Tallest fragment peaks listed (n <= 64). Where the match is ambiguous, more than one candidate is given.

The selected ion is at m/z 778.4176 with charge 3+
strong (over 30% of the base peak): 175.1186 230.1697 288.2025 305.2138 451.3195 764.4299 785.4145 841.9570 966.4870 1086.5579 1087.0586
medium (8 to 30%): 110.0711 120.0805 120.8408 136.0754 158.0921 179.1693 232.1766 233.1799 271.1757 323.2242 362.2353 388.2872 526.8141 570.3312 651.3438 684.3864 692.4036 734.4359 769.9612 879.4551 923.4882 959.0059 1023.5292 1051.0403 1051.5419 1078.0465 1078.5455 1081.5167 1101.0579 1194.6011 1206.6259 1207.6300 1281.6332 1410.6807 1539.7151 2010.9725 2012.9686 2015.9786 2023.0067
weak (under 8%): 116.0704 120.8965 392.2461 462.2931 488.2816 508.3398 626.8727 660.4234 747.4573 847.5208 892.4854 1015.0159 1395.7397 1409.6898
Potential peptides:
1) [TMTpro]-GK[TMTpro]EESLDSDLYAELR: 99%
Elemental formula: C89[13C]14H167N21[15N]4O35
Theoretical neutral mass: 2332.2408 Da
Precursor error: -4.2 ppm
Explained intensity: 55%
Bond coverage: 14 of 14
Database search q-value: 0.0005
From protein: Platelet basic protein (PPBP, P02775)
Peak assignments: y6 764.43, y8 966.49, y2 288.20, y1 175.12, b9(2+) 785.41, b10(2+) 841.96, intact tag 305.21, imm Y 136.08, y11 1281.63, y12 1410.68, b7(2+) 684.39, b4(2+) 526.81, b5(2+) 570.33, y9 1081.52, y1-NH3 158.09, y5 651.34, y10 1194.60, b12(2+) 959.01, b11(2+) 923.49, b13(2+) 1023.53, y7 879.46, y13 1539.72, y2-NH3 271.18, b1 362.24, y4 488.28, b13-NH3(2+) 1015.02, b6(2+) 626.87, b3(2+) 462.29

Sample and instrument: Sampled organism(s): Homo sapiens. The protease here was trypsin. Instrument: Orbitrap Exploris 480, HCD.